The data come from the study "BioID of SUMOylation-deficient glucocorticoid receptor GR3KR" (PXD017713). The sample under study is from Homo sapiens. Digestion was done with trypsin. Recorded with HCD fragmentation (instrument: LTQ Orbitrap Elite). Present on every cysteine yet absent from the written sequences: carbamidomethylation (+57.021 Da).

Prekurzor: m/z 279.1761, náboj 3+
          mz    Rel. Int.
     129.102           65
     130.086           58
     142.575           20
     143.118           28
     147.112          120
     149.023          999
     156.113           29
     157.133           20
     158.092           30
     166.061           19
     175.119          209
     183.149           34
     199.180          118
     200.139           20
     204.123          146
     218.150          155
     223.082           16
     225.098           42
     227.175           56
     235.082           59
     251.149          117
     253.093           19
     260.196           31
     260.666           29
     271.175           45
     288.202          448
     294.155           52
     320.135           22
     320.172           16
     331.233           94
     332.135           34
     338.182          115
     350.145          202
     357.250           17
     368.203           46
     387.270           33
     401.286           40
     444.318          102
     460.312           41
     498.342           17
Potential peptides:
  IHSPIIR (98%)
Monoisotopic mass: 834.5076 Da; Error: -1.3 ppm; Explained intensity: 28%; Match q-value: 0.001; Protein's organism: Homo sapiens; Residues the ladder does not order: I1-H2
Labelled peaks: 158.09 (y1-NH3), 175.12 (y1), 251.15 (b2), 271.18 (y2-NH3), 288.20 (y2), 320.17 (b3-H2O), 338.18 (b3), 401.29 (y3), 498.34 (y4)